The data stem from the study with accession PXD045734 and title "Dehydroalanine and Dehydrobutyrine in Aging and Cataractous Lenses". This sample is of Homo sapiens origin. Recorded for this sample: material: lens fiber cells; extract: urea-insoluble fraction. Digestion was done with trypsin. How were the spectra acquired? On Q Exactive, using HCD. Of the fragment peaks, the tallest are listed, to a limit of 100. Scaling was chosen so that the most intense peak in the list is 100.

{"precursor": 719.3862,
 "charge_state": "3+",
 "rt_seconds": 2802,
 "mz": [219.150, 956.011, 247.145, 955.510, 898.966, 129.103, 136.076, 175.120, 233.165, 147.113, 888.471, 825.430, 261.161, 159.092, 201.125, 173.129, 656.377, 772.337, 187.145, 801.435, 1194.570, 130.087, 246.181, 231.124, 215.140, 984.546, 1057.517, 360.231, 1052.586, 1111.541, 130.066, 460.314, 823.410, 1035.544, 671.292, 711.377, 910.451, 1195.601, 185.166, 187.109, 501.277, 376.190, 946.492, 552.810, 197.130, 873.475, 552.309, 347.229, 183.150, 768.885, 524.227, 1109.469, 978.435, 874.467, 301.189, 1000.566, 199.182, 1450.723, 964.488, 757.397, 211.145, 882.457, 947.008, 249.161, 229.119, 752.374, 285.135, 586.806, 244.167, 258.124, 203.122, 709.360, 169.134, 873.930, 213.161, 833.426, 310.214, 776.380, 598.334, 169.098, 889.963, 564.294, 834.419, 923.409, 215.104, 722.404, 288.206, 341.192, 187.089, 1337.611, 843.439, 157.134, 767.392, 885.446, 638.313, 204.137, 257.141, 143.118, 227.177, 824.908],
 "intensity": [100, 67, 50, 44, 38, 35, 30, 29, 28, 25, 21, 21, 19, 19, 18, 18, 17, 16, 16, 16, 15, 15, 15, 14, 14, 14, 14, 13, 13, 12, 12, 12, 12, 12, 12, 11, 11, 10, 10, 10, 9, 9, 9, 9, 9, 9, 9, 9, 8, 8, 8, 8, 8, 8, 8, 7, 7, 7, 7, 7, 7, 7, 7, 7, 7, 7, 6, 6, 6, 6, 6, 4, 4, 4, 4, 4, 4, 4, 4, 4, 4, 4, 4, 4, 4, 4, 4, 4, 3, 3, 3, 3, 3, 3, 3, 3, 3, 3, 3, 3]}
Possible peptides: {"FVIFLDVKHFSPEDLTVK, carrying a sodium ion in place of a proton (+21.982 Da) at an undetermined site": "strong, 90%"}
Species: Homo sapiens
Identified fragments:
y1: 147.113
y2: 246.181
y3: 347.229
y4: 460.314
y7: 801.435
y8: 888.471
y9: 1035.544
y10^2+: 586.806
y13^2+: 768.885
y14^2+: 825.430
y15^2+: 898.966
y16^2+: 955.510
b2: 247.145
b3: 360.231
b6: 757.397
b8: 984.546
y1-H2O: 129.103
y1-NH3: 130.087
y15-H2O^2+: 889.963
y16-H2O^2+: 946.492
y16-NH3^2+: 947.008
b9-H2O^2+: 552.309
a2: 219.150
b9-H2O^2+ M+1: 552.810
y16^2+ M+1: 956.011